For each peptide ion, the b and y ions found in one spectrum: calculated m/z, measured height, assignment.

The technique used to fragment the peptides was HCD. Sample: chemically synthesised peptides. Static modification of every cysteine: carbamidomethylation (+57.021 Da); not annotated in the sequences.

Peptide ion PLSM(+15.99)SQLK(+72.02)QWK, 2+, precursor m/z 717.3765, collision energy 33
m=774.451 h=999 = y5
m=333.192 h=993 = y2
m=661.367 h=873 = y4
m=902.509 h=833 = y6
m=147.113 h=666 = y1
m=445.212 h=560 = b4
m=211.144 h=149 = b2
m=298.176 h=50 = b3

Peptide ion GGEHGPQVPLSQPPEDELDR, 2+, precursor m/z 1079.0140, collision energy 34
m=1395.675 h=999 = y12
m=762.353 h=440 = b8
m=970.448 h=389 = y8
m=438.173 h=284 = b5
m=663.284 h=196 = b7
m=532.273 h=174 = y4
m=175.119 h=165 = y1
m=1719.855 h=157 = y15
m=381.152 h=154 = b4
m=957.471 h=116 = y17^2
m=1185.538 h=113 = y10
m=1494.743 h=108 = y13
m=1776.876 h=105 = y16
m=1098.506 h=83 = y9
m=403.230 h=56 = y3
m=647.299 h=55 = y5

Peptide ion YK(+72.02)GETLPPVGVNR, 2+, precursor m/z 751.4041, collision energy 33
m=738.426 h=999 = y7
m=1138.621 h=684 = y11
m=952.557 h=220 = y9
m=364.187 h=191 = b2
m=851.510 h=131 = y8
m=175.119 h=105 = y1
m=421.208 h=102 = b3
m=641.373 h=90 = y6
m=445.252 h=71 = y4
m=1081.600 h=69 = y10
m=550.251 h=39 = b4
m=369.716 h=32 = y7^2
m=289.162 h=24 = y2
m=651.298 h=16 = b5
m=1338.738 h=11 = y12
m=544.320 h=10 = y5

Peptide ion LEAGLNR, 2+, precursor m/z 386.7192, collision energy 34
m=530.305 h=999 = y5
m=659.347 h=374 = y6
m=459.267 h=246 = y4
m=175.119 h=235 = y1
m=243.134 h=188 = b2
m=289.162 h=81 = y2
m=402.246 h=36 = y3
m=371.193 h=6 = b4
m=314.171 h=3 = b3
m=230.137 h=3 = y4^2
m=265.656 h=3 = y5^2

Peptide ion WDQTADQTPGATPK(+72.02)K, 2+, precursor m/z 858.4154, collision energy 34
m=444.282 h=999 = y3
m=770.441 h=871 = y7
m=871.488 h=212 = y8
m=347.229 h=196 = y2
m=1114.574 h=194 = y10
m=545.329 h=182 = y4
m=1185.611 h=177 = y11
m=302.114 h=157 = b2
m=1286.659 h=143 = y12
m=430.172 h=127 = b3
m=999.547 h=76 = y9
m=673.388 h=56 = y6
m=531.220 h=54 = b4
m=147.113 h=51 = y1
m=602.257 h=38 = b5
m=717.284 h=34 = b6
m=1529.744 h=32 = y14
m=616.366 h=32 = y5
m=845.342 h=15 = b7
m=946.390 h=10 = b8
m=1414.717 h=9 = y13

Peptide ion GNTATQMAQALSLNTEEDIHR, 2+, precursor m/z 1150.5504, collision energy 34
m=1213.581 h=999 = y10
m=425.262 h=779 = y3
m=1397.702 h=776 = y12
m=1326.665 h=726 = y11
m=1596.798 h=602 = y14
m=1525.760 h=492 = y13
m=1013.465 h=445 = y8
m=175.119 h=400 = y1
m=1126.549 h=323 = y9
m=1727.838 h=271 = y15
m=312.178 h=252 = y2
m=899.422 h=236 = y7
m=273.119 h=234 = b3
m=540.289 h=233 = y4
m=669.331 h=207 = y5
m=344.156 h=110 = b4
m=445.204 h=105 = b5
m=798.374 h=99 = y6
m=172.072 h=91 = b2
m=1855.897 h=73 = y16
m=704.303 h=64 = b7
m=573.263 h=62 = b6
m=775.340 h=56 = b8
m=974.436 h=56 = b10
m=1956.944 h=48 = y17
m=903.399 h=47 = b9

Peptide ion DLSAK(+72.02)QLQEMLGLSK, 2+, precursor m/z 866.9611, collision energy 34
m=404.250 h=999 = y4
m=1018.560 h=959 = y9
m=229.118 h=834 = b2
m=1146.619 h=791 = y10
m=517.334 h=708 = y5
m=234.145 h=699 = y2
m=905.476 h=665 = y8
m=316.150 h=462 = b3
m=1346.735 h=391 = y11
m=147.113 h=385 = y1
m=777.417 h=349 = y7
m=648.375 h=332 = y6
m=587.304 h=223 = b5
m=347.229 h=203 = y3
m=387.187 h=157 = b4
m=715.362 h=137 = b6
m=1417.772 h=117 = y12
m=809.448 h=110 = y14^2
m=1504.804 h=94 = y13
m=828.446 h=88 = b7

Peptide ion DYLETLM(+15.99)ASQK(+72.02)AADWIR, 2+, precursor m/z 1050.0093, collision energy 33
m=175.119 h=999 = y1
m=1578.794 h=787 = y13
m=660.346 h=496 = y5
m=474.282 h=489 = y3
m=279.098 h=466 = b2
m=1439.672 h=332 = b12
m=1217.627 h=326 = y10
m=1364.663 h=320 = y11
m=288.203 h=285 = y2
m=1146.590 h=282 = y9
m=731.383 h=229 = y6
m=931.500 h=176 = y7

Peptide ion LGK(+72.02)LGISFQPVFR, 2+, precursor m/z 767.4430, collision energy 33
m=1050.573 h=999 = y9
m=371.229 h=907 = b3
m=880.468 h=600 = y7
m=1163.657 h=461 = y10
m=518.309 h=289 = y4
m=993.552 h=178 = y8
m=793.436 h=151 = y6
m=175.119 h=96 = y1
m=541.334 h=86 = b5
m=646.367 h=84 = y5
m=171.113 h=70 = b2
m=322.187 h=53 = y2
m=484.313 h=46 = b4
m=1420.795 h=19 = y12
m=654.419 h=14 = b6
m=421.256 h=12 = y3
m=1363.773 h=12 = y11